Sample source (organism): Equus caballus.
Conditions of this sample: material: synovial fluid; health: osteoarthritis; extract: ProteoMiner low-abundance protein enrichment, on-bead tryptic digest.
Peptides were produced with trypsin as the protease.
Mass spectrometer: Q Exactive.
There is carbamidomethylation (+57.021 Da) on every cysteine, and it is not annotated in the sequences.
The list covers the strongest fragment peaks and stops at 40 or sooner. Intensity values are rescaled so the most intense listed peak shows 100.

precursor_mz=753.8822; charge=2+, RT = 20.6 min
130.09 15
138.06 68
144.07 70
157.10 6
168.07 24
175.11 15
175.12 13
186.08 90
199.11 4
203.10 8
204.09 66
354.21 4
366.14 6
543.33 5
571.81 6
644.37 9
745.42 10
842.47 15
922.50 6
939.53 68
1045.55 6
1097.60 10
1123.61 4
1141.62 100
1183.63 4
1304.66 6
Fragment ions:
175.12 y1 +R
543.33 y5
644.37 y6 +T
745.42 y7 +T
842.47 y8 +P
939.53 y9 +P
203.10 b2 +TT
354.21 y3-NH3
922.50 y9-NH3
175.11 a2
138.06 HexNAc fragment oxonium
144.07 HexNAc fragment oxonium
168.07 HexNAc-2H2O oxonium
186.08 HexNAc-H2O oxonium
204.09 HexNAc oxonium
366.14 HexHexNAc oxonium
1141.62 Y0
199.11 int TP
Candidate: TTPPTTATPVR and O-linked sugar of composition HexNAc1Hex1 (+365.132 Da), position not fixed by the fragments
Assignment confidence: probable, 90%
Observed mass: 1505.750 Da